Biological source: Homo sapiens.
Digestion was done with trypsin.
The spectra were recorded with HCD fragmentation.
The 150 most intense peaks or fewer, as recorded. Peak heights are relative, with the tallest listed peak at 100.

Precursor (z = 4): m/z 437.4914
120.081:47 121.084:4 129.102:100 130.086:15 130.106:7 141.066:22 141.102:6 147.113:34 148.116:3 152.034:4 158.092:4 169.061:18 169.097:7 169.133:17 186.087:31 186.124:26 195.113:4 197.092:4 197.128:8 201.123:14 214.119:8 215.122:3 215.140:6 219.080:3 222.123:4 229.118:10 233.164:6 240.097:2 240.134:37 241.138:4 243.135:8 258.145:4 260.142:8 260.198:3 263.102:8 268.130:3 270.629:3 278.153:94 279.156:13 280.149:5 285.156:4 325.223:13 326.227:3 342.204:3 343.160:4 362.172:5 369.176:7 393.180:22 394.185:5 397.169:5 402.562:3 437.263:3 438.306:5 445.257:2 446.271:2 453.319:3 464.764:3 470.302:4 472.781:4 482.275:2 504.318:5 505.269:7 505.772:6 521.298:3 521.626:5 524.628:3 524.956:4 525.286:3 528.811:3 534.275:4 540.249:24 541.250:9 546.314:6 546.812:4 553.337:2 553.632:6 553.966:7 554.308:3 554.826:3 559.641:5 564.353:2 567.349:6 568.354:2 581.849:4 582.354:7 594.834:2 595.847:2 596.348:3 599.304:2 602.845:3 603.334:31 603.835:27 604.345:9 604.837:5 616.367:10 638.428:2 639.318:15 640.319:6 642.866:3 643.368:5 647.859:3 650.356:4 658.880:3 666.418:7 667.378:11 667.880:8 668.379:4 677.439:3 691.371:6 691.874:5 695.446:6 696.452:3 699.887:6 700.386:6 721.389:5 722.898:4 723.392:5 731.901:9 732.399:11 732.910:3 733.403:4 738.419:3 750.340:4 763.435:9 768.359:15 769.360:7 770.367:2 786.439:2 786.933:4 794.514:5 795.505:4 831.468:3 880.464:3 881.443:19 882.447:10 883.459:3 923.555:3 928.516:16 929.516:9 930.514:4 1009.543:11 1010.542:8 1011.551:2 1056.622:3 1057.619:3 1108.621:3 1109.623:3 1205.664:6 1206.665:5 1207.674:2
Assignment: ANVEKPVKLEVFN(+0.98)MK
Reliability: 0.99
Precursor error: -1.2 ppm; From protein: Golgi reassembly-stacking protein 1 (GORASP1, Q9BQQ3); Location: 61-75
Labelled peaks: 120.081 is imm F | 121.084 is imm F 13C | 129.102 is y1-H2O | 130.086 is y1-NH3 | 130.106 is y1-H2O 13C | 147.113 is y1 | 148.116 is y1 13C | 158.092 is a2 | 169.061 is b2-NH3 | 169.133 is int. PV-CO | 186.087 is b2 | 186.124 is int. NV-CO | 197.092 is y3^2 | 197.128 is int. PV | 201.123 is int. VE-CO | 214.119 is int. NV | 215.122 is int. NV 13C | 215.140 is int. LE-CO | 229.118 is int. VE | 240.134 is int. EK-H2O | 241.138 is int. EK-H2O 13C | 243.135 is int. LE | 258.145 is int. EK | 260.142 is y2-H2O | 263.102 is int. FN(+0.98) | 268.130 is b3-NH3 | 270.629 is y4^2 | 278.153 is y2 | 279.156 is y2 13C | 285.156 is b3 | 325.223 is int. KPV | 326.227 is int. KPV 13C | 342.204 is int. LEV | 343.160 is int. NVE | 362.172 is int. VFN(+0.98) | 393.180 is y3 | 394.185 is y3 13C | 397.169 is b4-NH3 | 402.562 is y10^3 | 438.306 is int. PVKL | 445.257 is y11^3 | 453.319 is int. KPVK | 505.269 is y8^2 | 505.772 is y8^2 13C | 521.298 is y13^3 | 534.275 is b14^3 | 540.249 is y4 | 541.250 is y4 13C | 546.314 is b10-NH3^2 | 546.812 is b10-NH3^2 13C | 554.826 is b10^2 | 567.349 is int. PVKLE | 568.354 is int. PVKLE 13C | 595.847 is b11-NH3^2 | 596.348 is b11-NH3^2 13C | 603.334 is y10^2 | 603.835 is y10^2 13C | 604.345 is b11^2 | 639.318 is y5 | 640.319 is y5 13C | 658.880 is y11-NH3^2 | 666.418 is int. PVKLEV | 667.378 is y11^2 | 667.880 is y11^2 13C | 668.379 is y11^2 13C2 | 721.389 is b7-NH3 | 722.898 is y12-H2O^2 | 723.392 is y12-NH3^2 | 731.901 is y12^2 | 732.399 is y12^2 13C | 738.419 is b7 | 750.340 is y6-H2O | 768.359 is y6 | 769.360 is y6 13C | 770.367 is y6 13C2 | 881.443 is y7 | 882.447 is y7 13C | 1009.543 is y8 | 1010.542 is y8 13C | 1011.551 is y8 13C2 | 1108.621 is b10 | 1109.623 is b10 13C | 1205.664 is y10 | 1206.665 is y10 13C | 1207.674 is y10 13C2